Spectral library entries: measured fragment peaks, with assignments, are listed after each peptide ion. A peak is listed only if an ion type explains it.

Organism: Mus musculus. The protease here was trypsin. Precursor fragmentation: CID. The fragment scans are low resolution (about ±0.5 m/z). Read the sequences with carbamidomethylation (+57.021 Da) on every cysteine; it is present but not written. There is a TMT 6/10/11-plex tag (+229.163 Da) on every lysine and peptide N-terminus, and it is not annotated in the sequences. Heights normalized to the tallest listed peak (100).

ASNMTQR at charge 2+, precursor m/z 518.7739
175.07 40 y1
301.11 24 b1
370.05 13 b2-H2O
404.12 9 y3
509.50 100 precursor-H2O^2
535.12 8 y4
605.18 15 a4
633.07 73 b4
634.06 9 b4 M+1
649.23 13 y5
716.10 11 b5-H2O
734.08 49 b5
734.95 9 b5 M+1
736.04 43 y6
844.20 18 b6-H2O
862.14 67 b6
863.22 13 b6 M+1
Certainty: very strong